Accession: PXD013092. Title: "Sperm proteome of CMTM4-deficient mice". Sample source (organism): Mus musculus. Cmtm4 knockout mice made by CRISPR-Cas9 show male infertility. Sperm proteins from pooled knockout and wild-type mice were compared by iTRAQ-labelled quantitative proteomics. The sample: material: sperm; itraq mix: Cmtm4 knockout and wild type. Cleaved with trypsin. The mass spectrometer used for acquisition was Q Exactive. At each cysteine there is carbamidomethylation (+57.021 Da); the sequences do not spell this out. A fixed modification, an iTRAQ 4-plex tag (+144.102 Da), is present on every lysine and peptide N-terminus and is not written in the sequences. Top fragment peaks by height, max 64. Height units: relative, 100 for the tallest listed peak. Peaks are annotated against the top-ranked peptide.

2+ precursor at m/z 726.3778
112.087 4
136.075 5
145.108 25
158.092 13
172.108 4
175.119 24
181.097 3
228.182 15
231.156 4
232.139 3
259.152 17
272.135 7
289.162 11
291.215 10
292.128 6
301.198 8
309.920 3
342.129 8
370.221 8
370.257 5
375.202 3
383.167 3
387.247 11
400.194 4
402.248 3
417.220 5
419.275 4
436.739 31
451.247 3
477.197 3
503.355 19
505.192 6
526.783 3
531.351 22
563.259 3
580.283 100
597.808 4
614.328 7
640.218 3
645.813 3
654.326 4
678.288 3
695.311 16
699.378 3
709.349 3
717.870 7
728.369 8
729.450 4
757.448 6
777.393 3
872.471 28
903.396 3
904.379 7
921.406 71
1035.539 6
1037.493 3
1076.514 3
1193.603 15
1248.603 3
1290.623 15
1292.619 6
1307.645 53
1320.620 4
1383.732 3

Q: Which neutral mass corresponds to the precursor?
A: Taking the proton mass 1.00728 off the m/z and then multiplying by 2 gives 1450.741 Da.

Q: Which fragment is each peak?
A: {"112.087": "R-NH3 immonium", "136.075": "Y immonium", "145.108": "whole tag", "158.092": "y1-NH3", "175.119": "y1", "231.156": "a1", "232.139": "y2", "259.152": "b1", "272.135": "y3-NH3", "289.162": "y3", "292.128": "int(YQ)", "342.129": "int(PED)", "370.257": "int(KP)", "400.194": "y4-NH3", "417.220": "y4", "436.739": "b5++", "503.355": "a2", "505.192": "int(PEDY)", "531.351": "b2", "563.259": "y5-NH3", "580.283": "y5", "614.328": "int(KPED)", "678.288": "y6-NH3", "695.311": "y6", "717.870": "precursor-NH3++", "729.450": "a4", "757.448": "b4", "872.471": "b5", "903.396": "y8-H2O", "904.379": "y8-NH3", "921.406": "y8", "1035.539": "b6", "1193.603": "y9"}

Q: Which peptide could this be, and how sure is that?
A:
  NKPEDYQGGR: 0.99

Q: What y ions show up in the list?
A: y1, y2, y3, y4, y5, y6, y8 and y9.